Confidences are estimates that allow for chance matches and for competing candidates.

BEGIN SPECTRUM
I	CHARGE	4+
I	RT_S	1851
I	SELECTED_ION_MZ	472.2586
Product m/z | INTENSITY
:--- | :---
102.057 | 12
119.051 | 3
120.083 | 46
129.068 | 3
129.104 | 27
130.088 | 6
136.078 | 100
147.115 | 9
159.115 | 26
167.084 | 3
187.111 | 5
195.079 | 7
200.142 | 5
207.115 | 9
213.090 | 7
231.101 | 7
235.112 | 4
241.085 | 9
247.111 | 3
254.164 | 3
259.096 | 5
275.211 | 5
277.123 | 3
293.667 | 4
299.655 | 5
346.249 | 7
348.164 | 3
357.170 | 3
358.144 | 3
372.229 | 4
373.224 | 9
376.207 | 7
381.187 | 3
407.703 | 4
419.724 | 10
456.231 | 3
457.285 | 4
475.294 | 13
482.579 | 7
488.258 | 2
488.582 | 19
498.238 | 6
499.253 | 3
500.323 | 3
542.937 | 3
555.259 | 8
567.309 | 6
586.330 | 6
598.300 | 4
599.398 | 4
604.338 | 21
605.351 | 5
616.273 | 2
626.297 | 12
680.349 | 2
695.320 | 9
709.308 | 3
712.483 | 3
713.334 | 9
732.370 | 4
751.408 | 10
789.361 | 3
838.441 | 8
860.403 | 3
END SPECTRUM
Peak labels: 147.115: y1, 372.229: y4, 500.323: y5, 599.398: y6, 712.483: y7, 567.309: y16+++, 187.111: b2, 129.104: y1-H2O, 130.088: y1-NH3, 200.142: y2-H2O, 159.115: a2, 102.057: imm E
Best candidate: SVADKQEDTAEIVKGPAK [0.90]
Error: +13.8 ppm; Intensity explained: 20%; From protein: Glycine--tRNA ligase beta subunit (glyS, A0AAW9K0B3); Residues: 59-76; Organism: Carnobacterium maltaromaticum; Neutral mass: 1885.005 Da; Residues whose order the peaks leave open: S1-V2, A3-E11, G15-A17
Likely interfering peptide: EEYPREDGASFEEAKK (4+), giving 259.096: b2, 275.211: y2, 346.249: y3, 475.294: y4, 604.338: y5, 751.408: y6, 838.441: y7

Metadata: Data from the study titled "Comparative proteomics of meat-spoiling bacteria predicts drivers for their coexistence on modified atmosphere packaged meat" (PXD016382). Sample conditions: material: bacterial cells; medium: meat simulation medium; time: exponential growth phase. The digest was prepared with trypsin. Fragmentation was carried out by HCD, with Q Exactive HF-X as the instrument.